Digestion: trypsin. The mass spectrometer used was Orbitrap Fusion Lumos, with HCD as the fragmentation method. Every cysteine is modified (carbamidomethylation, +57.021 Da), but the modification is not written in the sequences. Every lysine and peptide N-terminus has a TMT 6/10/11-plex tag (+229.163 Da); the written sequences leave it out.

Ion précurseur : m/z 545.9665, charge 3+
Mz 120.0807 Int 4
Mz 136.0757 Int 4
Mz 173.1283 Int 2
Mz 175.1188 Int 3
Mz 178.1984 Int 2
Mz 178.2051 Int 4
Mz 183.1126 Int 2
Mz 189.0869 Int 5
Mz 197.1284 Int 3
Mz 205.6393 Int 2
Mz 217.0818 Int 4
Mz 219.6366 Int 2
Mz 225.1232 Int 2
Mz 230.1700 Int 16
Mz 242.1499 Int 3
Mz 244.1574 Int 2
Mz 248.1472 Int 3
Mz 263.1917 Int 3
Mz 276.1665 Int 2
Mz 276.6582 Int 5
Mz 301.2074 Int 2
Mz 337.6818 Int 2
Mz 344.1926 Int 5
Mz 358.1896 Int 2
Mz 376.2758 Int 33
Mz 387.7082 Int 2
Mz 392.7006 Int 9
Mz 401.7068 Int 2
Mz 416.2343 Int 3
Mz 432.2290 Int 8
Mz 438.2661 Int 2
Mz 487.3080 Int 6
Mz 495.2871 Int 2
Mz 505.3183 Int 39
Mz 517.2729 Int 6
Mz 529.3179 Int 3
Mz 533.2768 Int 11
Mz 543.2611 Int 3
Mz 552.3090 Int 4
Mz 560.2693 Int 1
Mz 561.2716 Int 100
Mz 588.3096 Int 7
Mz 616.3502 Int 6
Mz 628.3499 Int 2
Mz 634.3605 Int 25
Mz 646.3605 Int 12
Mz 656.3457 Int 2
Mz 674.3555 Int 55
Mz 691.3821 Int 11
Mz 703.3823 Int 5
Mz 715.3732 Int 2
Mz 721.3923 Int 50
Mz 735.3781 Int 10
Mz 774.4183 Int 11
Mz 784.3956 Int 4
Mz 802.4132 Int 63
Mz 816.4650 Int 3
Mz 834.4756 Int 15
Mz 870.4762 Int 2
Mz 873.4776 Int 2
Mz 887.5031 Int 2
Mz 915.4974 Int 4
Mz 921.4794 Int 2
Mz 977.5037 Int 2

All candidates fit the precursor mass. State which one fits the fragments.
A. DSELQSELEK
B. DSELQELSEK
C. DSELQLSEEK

Option C, DSELQLSEEK.

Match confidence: very strong
Assigned peaks: 376.2758 [y1], 505.3183 [y2], 634.3605 [y3], 721.3923 [y4], 834.4756 [y5], 432.2290 [b2], 561.2716 [b3], 674.3555 [b4], 802.4132 [b5], 915.4974 [b6], 487.3080 [y2-H2O], 244.1574 [y2-H2O++], 616.3502 [y3-H2O], 703.3823 [y4-H2O], 816.4650 [y5-H2O], 543.2611 [b3-H2O], 656.3457 [b4-H2O], 533.2768 [a3], 646.3605 [a4], 774.4183 [a5], 887.5031 [a6], 189.0869 [int SE-CO], 217.0818 [int SE], 242.1499 [int LQ], 230.1700 [intact tag]